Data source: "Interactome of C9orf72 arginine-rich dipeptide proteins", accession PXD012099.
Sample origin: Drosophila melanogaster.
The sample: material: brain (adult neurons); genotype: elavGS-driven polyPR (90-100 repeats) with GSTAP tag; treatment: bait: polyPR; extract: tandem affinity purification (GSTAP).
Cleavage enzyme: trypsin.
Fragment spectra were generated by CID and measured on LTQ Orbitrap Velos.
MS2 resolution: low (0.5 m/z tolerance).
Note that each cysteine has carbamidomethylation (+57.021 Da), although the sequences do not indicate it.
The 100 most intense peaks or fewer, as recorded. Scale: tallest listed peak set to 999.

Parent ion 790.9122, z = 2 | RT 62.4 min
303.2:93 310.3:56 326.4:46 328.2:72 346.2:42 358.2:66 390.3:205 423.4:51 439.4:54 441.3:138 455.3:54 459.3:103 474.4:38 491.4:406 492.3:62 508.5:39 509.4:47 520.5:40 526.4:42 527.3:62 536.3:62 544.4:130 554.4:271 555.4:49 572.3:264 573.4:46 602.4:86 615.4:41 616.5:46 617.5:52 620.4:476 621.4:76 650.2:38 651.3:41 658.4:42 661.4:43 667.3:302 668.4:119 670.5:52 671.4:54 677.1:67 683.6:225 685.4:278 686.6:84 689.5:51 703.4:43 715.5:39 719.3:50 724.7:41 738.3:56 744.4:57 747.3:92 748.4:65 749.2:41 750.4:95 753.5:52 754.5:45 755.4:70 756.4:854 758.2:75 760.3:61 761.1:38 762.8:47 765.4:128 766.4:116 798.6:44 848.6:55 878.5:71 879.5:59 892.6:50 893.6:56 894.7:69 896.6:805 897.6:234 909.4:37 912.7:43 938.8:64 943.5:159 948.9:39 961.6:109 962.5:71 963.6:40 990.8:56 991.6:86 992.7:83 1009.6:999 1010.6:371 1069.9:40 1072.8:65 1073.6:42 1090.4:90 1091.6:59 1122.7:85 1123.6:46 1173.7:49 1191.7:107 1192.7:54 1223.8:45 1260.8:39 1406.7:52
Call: LDETIILYETSQR
Confidence: confident, 99%
Mods: none
Chemical formula: C69H113N17O25
Mass error: +0.3 ppm
Matched intensity: 57%
Bonds covered: 10 of 12
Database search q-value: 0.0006
Protein: Paramyosin, long form (Prm, P35415)
Protein's organism: Drosophila melanogaster
Explained peaks:
m/z 303.2: y2
m/z 358.2: b3
m/z 390.3: y3
m/z 441.3: b4-H2O
m/z 459.3: b4
m/z 491.4: y4
m/z 492.3: y4 M+1
m/z 544.4: a5
m/z 554.4: b5-H2O
m/z 555.4: b5-H2O M+1
m/z 572.3: b5
m/z 573.4: b5 M+1
m/z 620.4: y5
m/z 621.4: y5 M+1
m/z 685.4: b6
m/z 686.6: b6 M+1
m/z 765.4: y6-H2O
m/z 798.6: b7
m/z 878.5: y7-H2O
m/z 896.6: y7
m/z 897.6: y7 M+1
m/z 943.5: b8-H2O
m/z 961.6: b8
m/z 962.5: b8 M+1
m/z 991.6: y8-H2O
m/z 1009.6: y8
m/z 1010.6: y8 M+1
m/z 1122.7: y9
m/z 1123.6: y9 M+1
m/z 1173.7: b10-H2O
m/z 1191.7: b10
m/z 1192.7: b10 M+1
m/z 1223.8: y10
m/z 1260.8: b11-H2O
m/z 1406.7: b12